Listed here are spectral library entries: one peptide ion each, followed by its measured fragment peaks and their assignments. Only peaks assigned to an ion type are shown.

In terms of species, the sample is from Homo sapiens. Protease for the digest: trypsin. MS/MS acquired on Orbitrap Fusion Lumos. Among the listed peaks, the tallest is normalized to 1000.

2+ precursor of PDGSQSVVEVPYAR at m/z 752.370
```text
175.118=391 [y1]
185.091=204 [a2]
213.086=300 [b2]
216.097=58 [int(SQ)]
233.127=57 [int(PY-CO)]
261.122=60 [int(PY)]
270.107=354 [b3]
329.145=89 [a4]
332.159=64 [int(PYA)]
339.128=193 [b4-H2O]
357.140=168 [b4]
467.187=98 [b5-H2O]
485.198=145 [b5]
489.245=287 [y4-NH3]
506.272=791 [y4]
554.221=129 [b6-H2O]
572.234=112 [b6]
605.341=551 [y5]
653.286=116 [b7-H2O]
716.371=58 [y6-H2O]
734.381=521 [y6]
833.452=1000 [y7]
932.520=490 [y8]
1019.552=821 [y9]
1130.587=133 [y10-NH3]
1147.611=260 [y10]
1234.644=163 [y11]
1291.663=302 [y12]
1406.694=301 [y13]
```
ID confidence: 90%

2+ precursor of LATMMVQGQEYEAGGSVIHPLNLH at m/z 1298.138
```text
156.076=215 [y1]
286.176=427 [b3]
548.255=245 [b5]
593.342=1000 [y5]
730.400=450 [y6]
843.488=301 [y7]
1143.630=468 [y11]
1214.649=268 [y12]
1343.693=280 [y13]
1506.763=325 [y14]
1635.780=265 [y15]
1820.884=707 [y17]
1931.892=323 [y18-NH3]
```
ID confidence: 99%